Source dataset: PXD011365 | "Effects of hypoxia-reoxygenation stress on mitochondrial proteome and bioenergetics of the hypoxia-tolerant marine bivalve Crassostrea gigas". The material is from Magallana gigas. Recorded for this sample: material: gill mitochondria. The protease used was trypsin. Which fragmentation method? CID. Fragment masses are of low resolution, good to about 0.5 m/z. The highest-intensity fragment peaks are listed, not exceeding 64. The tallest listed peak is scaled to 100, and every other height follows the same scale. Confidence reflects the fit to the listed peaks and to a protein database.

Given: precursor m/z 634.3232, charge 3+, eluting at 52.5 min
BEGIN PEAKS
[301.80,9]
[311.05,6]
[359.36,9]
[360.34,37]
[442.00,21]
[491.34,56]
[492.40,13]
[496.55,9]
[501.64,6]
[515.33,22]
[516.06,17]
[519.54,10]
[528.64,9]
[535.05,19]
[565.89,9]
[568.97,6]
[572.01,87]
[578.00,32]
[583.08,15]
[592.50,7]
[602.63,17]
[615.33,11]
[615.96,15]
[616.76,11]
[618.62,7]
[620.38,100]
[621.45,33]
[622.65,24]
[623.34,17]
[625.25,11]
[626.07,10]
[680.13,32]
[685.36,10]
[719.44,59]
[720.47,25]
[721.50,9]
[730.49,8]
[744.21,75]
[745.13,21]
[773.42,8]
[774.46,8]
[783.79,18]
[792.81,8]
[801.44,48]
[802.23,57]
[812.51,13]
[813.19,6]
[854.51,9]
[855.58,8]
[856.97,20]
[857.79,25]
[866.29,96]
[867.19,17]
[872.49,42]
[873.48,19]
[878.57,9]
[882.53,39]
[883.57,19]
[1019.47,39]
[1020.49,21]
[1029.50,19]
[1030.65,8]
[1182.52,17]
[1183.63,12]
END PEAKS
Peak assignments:
| m/z | ion |
|---|---|
| 620.38 | y5 |
| 866.29 | y14^2+ |
| 744.21 | y12^2+ |
| 719.44 | y6 |
| 491.34 | y4 |
| 801.44 | y13^2+ |
| 872.49 | b8 |
| 1019.47 | b9 |
| 882.53 | y7 |
| 360.34 | y3 |
| 621.45 | y5 isotope |
| 680.13 | y11^2+ |
| 578.00 | y14^3+ |
| 720.47 | y6 isotope |
| 515.33 | y8^2+ or a5 |
| 442.00 | y7^2+ |
| 1020.49 | b9 isotope |
| 883.57 | y7 isotope |
| 873.48 | b8 isotope |
| 1029.50 | y8 |
| 1182.52 | b10 |
| 583.08 | b10-H2O^2+ |
| 492.40 | y4 isotope |
| 1183.63 | b10 isotope |
| 615.33 | y10^2+ |
| 496.55 | y12^3+ |
| 854.51 | b8-H2O |
| 773.42 | b7 |
| 1030.65 | y8 isotope |
| 311.05 | y5^2+ |
Call: GLEDKETVFYVEMGKR (0.99)
Mods: none
Matched intensity: 64%
Bonds covered: 12 of 15
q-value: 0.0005
Observed mass: 1899.948 Da
Order not fixed by the main ion series: G1-L2, G14-R16